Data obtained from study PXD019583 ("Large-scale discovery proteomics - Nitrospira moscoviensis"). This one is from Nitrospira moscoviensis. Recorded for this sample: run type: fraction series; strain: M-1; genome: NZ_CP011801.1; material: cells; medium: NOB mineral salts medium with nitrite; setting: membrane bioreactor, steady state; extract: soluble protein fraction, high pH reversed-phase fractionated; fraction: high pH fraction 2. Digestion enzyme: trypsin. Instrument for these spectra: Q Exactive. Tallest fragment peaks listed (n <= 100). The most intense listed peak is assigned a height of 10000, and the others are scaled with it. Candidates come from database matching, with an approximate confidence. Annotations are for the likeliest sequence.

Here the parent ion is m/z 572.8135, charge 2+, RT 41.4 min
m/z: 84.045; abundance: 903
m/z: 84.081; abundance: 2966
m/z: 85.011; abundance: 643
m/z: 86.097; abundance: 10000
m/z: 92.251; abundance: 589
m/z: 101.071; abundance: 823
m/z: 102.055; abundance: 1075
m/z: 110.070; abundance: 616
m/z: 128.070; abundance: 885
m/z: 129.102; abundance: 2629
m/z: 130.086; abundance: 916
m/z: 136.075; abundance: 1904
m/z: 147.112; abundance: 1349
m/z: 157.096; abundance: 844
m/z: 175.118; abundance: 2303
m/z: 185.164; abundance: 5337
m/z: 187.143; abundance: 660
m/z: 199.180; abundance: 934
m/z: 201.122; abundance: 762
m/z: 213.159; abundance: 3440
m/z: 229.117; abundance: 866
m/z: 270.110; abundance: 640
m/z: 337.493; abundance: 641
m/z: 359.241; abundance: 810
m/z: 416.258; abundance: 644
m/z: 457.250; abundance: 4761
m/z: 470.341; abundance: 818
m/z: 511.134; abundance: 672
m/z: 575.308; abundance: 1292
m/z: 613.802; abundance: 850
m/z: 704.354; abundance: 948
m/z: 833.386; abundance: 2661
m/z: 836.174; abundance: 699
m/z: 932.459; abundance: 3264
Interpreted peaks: 175.118 is y1 +R, 359.241 is y3 +LA, 575.308 is y5 +SE, 704.354 is y6 +E, 833.386 is y7 +E, 932.459 is y8 +V, 213.159 is b2 +VL, 185.164 is a2, 201.122 is int. VE-CO, 229.117 is int. VE, 84.045 is E-H2O immonium, 86.097 is L/I immonium, 102.055 is E immonium
Rank 1: VLVEESELAR [very strong, 99%]
Monoisotopic mass: 1143.6136 Da; Error: -1.0 ppm; Intensity explained: 57%; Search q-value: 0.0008; Protein match: DUF2007 domain-containing protein (NITMOv2_2370, A0A0K2GCU9); Residues: 49-58; Species: Nitrospira moscoviensis